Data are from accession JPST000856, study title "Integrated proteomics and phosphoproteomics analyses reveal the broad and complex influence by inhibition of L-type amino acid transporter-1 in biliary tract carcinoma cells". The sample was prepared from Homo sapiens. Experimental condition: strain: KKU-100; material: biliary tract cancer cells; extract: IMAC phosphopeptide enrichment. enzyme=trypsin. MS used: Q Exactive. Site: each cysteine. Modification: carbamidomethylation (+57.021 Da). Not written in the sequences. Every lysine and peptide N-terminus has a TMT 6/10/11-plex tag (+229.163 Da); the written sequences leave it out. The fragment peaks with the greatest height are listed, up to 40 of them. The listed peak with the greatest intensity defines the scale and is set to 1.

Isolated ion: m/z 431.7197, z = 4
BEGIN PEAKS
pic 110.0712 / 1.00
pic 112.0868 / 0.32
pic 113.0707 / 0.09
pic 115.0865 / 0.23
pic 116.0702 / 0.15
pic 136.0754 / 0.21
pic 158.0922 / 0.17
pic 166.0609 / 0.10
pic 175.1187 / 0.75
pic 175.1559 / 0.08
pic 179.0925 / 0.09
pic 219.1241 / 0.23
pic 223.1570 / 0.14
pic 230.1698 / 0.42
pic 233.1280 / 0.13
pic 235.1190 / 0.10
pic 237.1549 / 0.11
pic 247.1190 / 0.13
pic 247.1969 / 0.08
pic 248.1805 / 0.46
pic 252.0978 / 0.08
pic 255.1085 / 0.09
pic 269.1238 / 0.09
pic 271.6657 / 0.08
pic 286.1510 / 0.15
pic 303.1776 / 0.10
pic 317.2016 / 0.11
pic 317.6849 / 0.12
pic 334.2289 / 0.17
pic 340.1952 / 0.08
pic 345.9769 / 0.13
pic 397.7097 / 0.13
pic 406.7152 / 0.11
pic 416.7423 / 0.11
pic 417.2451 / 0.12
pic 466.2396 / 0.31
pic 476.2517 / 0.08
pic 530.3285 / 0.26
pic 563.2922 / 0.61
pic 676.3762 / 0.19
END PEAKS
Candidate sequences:
1. SRS(ph)HDRLPYQR [0.95]
Mass error: -1.2 ppm
Intensity explained: 60%
Protein match: Dual specificity protein kinase CLK3 (CLK3, P49761)
Stretches of unproven order: S3-D5
Explained peaks:
BEGIN PEAKS
pic 110.0712 / 1.00 "immonium H"
pic 112.0868 / 0.32 "immonium R-NH3"
pic 113.0707 / 0.09 "unknown"
pic 115.0865 / 0.23 "unknown"
pic 116.0702 / 0.15 "unknown"
pic 136.0754 / 0.21 "immonium Y"
pic 158.0922 / 0.17 "y1-NH3"
pic 166.0609 / 0.10 "unknown"
pic 175.1187 / 0.75 "y1"
pic 175.1559 / 0.08 "unknown"
pic 179.0925 / 0.09 "unknown"
pic 219.1241 / 0.23 "unknown"
pic 223.1570 / 0.14 "unknown"
pic 230.1698 / 0.42 "whole tag"
pic 233.1280 / 0.13 "unknown"
pic 235.1190 / 0.10 "unknown"
pic 237.1549 / 0.11 "b2++"
pic 247.1190 / 0.13 "unknown"
pic 247.1969 / 0.08 "unknown"
pic 248.1805 / 0.46 "unknown"
pic 252.0978 / 0.08 "unknown"
pic 255.1085 / 0.09 "unknown"
pic 269.1238 / 0.09 "unknown"
pic 271.6657 / 0.08 "b3-H3PO4++"
pic 286.1510 / 0.15 "y2-NH3"
pic 303.1776 / 0.10 "y2"
pic 317.2016 / 0.11 "b1"
pic 317.6849 / 0.12 "unknown"
pic 334.2289 / 0.17 "unknown"
pic 340.1952 / 0.08 "b4-H3PO4++"
pic 345.9769 / 0.13 "unknown"
pic 397.7097 / 0.13 "b5-H3PO4++"
pic 406.7152 / 0.11 "unknown"
pic 416.7423 / 0.11 "y6++"
pic 417.2451 / 0.12 "unknown"
pic 466.2396 / 0.31 "y3"
pic 476.2517 / 0.08 "unknown"
pic 530.3285 / 0.26 "unknown"
pic 563.2922 / 0.61 "y4"
pic 676.3762 / 0.19 "y5"
END PEAKS